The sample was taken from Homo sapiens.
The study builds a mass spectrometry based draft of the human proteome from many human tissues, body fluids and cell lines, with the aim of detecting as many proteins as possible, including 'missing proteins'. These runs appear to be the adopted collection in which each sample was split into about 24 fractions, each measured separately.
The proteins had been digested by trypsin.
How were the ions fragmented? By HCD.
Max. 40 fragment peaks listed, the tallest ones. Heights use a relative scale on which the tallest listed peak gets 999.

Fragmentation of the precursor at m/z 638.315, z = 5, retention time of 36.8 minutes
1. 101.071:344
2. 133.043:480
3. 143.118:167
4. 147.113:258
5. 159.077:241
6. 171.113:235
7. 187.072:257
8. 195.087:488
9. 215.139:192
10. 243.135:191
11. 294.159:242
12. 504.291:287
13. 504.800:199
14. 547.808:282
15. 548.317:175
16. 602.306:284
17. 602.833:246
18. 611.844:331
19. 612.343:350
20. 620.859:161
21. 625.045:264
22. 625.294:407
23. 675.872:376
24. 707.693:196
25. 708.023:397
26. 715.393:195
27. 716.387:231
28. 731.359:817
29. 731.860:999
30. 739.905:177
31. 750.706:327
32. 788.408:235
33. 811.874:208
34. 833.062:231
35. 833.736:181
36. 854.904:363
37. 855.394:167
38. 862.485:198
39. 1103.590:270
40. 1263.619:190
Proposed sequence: GHVLFRPTVSQQQSC[Carbamidomethyl]PTC[Carbamidomethyl]STSLLNGHFK picked at isotope +1 - highly likely
Modifications: carbamidomethylation on C15 and carbamidomethylation on C18
Organism: Homo sapiens
Interpreted peaks: [(101.071, "imm Q"), (133.043, "imm C(cam)"), (147.113, "y1"), (195.087, "b2"), (294.159, "b3"), (504.291, "b9^2"), (547.808, "b10^2"), (602.306, "y5"), (602.833, "b11-H2O^2"), (611.844, "b11^2"), (612.343, "b11^2 isotope"), (675.872, "b12^2"), (715.393, "y6"), (731.359, "y13^2"), (731.860, "y13^2 isotope"), (739.905, "b13^2"), (854.904, "y15^2"), (1103.590, "y10"), (1263.619, "y11")]